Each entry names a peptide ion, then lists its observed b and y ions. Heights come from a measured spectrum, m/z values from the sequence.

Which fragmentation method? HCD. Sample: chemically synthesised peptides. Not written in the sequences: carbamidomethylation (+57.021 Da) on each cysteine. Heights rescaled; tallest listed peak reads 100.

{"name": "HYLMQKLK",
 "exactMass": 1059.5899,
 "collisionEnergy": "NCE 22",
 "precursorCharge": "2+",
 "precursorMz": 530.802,
 "peak_list": [[147.113,28,"y1"],[260.197,12,"y2"],[273.131,23,"b4(2+)"],[301.130,73,"b2"],[388.292,5,"y3"],[457.749,28,"b7(2+)"],[647.391,9,"y5"],[673.313,8,"b5"],[760.475,100,"y6"],[801.408,19,"b6"],[914.492,8,"b7"],[923.538,58,"y7"]]}

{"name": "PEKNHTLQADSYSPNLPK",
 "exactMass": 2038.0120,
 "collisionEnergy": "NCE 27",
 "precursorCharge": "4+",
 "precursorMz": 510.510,
 "peak_list": [[147.113,4,"y1"],[227.103,1,"b2"],[244.166,11,"y2"],[284.676,13,"y5(2+)"],[328.192,5,"y6(2+)"],[357.250,2,"y3"],[378.856,2,"b10(3+)"],[407.867,2,"b11(3+)"],[453.240,4,"y8(2+)"],[471.293,3,"y4"],[474.749,5,"b8(2+)"],[491.232,6,"b13(3+)"],[510.267,100,"b9(2+)"],[562.281,1,"y15(3+)"],[567.781,9,"b10(2+)"],[568.345,28,"y5"],[611.297,29,"b11(2+)"],[655.377,21,"y6"],[692.828,10,"b12(2+)"],[736.344,4,"b13(2+)"],[818.441,3,"y7"],[820.431,2,"b7"],[841.892,2,"b15(2+)"]]}

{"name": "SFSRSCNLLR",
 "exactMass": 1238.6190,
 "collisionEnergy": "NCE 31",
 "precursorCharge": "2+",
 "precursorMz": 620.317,
 "peak_list": [[175.119,100,"y1"],[235.108,15,"b2"],[288.203,6,"y2"],[322.140,5,"b3"],[476.719,14,"b8(2+)"],[478.241,8,"b4"],[503.267,5,"y8(2+)"],[675.361,17,"y5"],[725.304,7,"b6"],[762.393,39,"y6"],[839.346,26,"b7"],[952.431,33,"b8"],[1065.515,53,"b9"]]}

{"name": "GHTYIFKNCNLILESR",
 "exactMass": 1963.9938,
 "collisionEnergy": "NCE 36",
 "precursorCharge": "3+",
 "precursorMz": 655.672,
 "peak_list": [[175.119,13,"y1"],[195.088,100,"b2"],[262.151,44,"y2"],[296.135,26,"b3"],[391.194,6,"y3"],[459.199,4,"b4"],[504.278,36,"y4"],[617.362,45,"y5"],[623.832,5,"y10(2+)"],[697.366,9,"y11(2+)"],[730.446,22,"y6"],[844.489,15,"y7"],[1004.519,30,"y8"],[1118.562,36,"y9"],[1246.657,10,"y10"],[1393.726,10,"y11"]]}

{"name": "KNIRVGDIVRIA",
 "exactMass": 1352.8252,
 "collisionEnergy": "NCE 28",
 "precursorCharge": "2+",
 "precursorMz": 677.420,
 "peak_list": [[203.139,6,"y2"],[458.309,6,"y4"],[512.330,12,"b4"],[571.393,100,"y5"],[576.354,79,"b10(2+)"],[613.372,10,"y11(2+)"],[632.896,23,"b11(2+)"],[668.420,17,"b6"],[743.441,11,"y7"],[783.447,90,"b7"],[842.509,9,"y8"],[995.600,8,"b9"]]}

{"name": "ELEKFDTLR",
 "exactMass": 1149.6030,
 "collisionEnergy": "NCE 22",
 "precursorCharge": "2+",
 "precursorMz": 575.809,
 "peak_list": [[175.119,21,"y1"],[243.134,39,"b2"],[288.203,5,"y2"],[372.177,21,"b3"],[389.251,65,"y3"],[390.224,24,"y6(2+)"],[454.745,67,"y7(2+)"],[500.271,7,"b4"],[504.278,32,"y4"],[511.287,60,"y8(2+)"],[647.340,9,"b5"],[651.346,100,"y5"],[762.367,27,"b6"],[779.441,45,"y6"],[908.484,40,"y7"],[976.499,8,"b8"]]}

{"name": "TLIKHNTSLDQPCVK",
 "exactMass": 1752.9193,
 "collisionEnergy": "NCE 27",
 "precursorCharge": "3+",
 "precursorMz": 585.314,
 "peak_list": [[147.113,29,"y1"],[215.139,59,"b2"],[354.214,13,"b6(2+)"],[404.737,33,"b7(2+)"],[448.253,33,"b8(2+)"],[503.265,59,"y4"],[504.795,17,"b9(2+)"],[562.309,29,"b10(2+)"],[581.282,28,"y10(2+)"],[626.338,26,"b11(2+)"],[631.323,22,"y5"],[649.812,26,"y11(2+)"],[713.859,36,"y12(2+)"],[746.350,67,"y6"],[770.401,100,"y13(2+)"],[859.434,34,"y7"],[946.466,36,"y8"]]}

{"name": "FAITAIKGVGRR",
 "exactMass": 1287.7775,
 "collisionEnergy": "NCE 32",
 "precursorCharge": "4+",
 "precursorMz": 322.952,
 "peak_list": [[175.119,46,"y1"],[219.113,6,"b2"],[272.669,14,"y5(2+)"],[319.870,1,"y9(3+)"],[331.220,2,"y2"],[336.717,52,"y6(2+)"],[393.259,34,"y7(2+)"],[428.777,45,"y8(2+)"],[479.301,100,"y9(2+)"],[487.310,4,"y4"],[535.843,5,"y10(2+)"],[544.331,31,"y5"],[672.426,17,"y6"],[785.510,3,"y7"]]}

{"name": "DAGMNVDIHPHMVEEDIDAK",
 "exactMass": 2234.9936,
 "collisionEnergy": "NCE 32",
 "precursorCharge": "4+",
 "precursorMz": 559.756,
 "peak_list": [[147.113,28,"y1"],[187.071,100,"b2"],[218.150,97,"y2"],[244.093,41,"b3"],[333.177,30,"y3"],[375.133,3,"b4"],[446.261,27,"y4"],[459.724,2,"y8(2+)"],[474.222,2,"y12(3+)"],[489.176,4,"b5"],[511.917,4,"y13(3+)"],[516.231,2,"b14(3+)"],[525.245,1,"y9(2+)"],[561.288,15,"y5"],[583.282,6,"y15(3+)"],[588.245,2,"b6"],[593.774,15,"y10(2+)"],[594.267,14,"b11(2+)"],[621.297,8,"y16(3+)"],[642.300,54,"y11(2+)"],[659.787,2,"b12(2+)"],[664.977,4,"y17(3+)"],[683.984,2,"y18(3+)"],[690.330,20,"y6"],[709.321,6,"b13(2+)"],[710.830,23,"y12(2+)"],[767.372,30,"y13(2+)"],[819.373,36,"y7"],[824.885,80,"y14(2+)"],[874.420,35,"y15(2+)"],[895.877,2,"b16(2+)"],[918.441,22,"y8"],[931.441,63,"y16(2+)"],[952.419,1,"b17(2+)"],[1049.482,16,"y9"],[1050.467,8,"b10"],[1186.541,13,"y10"],[1187.526,7,"b11"],[1283.594,54,"y11"],[1417.635,2,"b13"],[1420.653,2,"y12"]]}

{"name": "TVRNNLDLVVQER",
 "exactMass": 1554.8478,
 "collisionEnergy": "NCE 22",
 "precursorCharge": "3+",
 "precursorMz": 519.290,
 "peak_list": [[201.123,6,"b2"],[216.614,1,"y3(2+)"],[266.148,13,"y4(2+)"],[293.159,4,"b5(2+)"],[304.162,5,"y2"],[315.682,12,"y5(2+)"],[349.701,11,"b6(2+)"],[372.224,7,"y6(2+)"],[407.214,42,"b7(2+)"],[432.220,29,"y3"],[463.756,32,"b8(2+)"],[513.291,16,"b9(2+)"],[531.289,100,"y4"],[562.825,2,"b10(2+)"],[585.310,13,"b5"],[630.357,50,"y5"],[678.373,7,"y11(2+)"],[698.394,7,"b6"],[743.441,27,"y6"],[813.421,39,"b7"],[858.468,35,"y7"],[926.505,42,"b8"],[1025.574,11,"b9"]]}

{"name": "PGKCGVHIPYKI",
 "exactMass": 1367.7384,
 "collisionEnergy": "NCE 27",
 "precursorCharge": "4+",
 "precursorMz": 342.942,
 "peak_list": [[132.102,5,"y1"],[155.081,3,"b2"],[246.123,7,"b7(3+)"],[260.197,24,"y2"],[260.660,22,"y4(2+)"],[283.176,2,"b3"],[300.152,1,"b6(2+)"],[317.202,1,"y5(2+)"],[368.682,100,"b7(2+)"],[423.260,8,"y3"],[424.569,3,"y11(3+)"],[425.224,8,"b8(2+)"],[473.750,2,"b9(2+)"],[500.229,1,"b5"],[520.313,30,"y4"],[555.282,1,"b10(2+)"],[599.297,2,"b6"],[736.356,4,"b7"],[849.440,2,"b8"]]}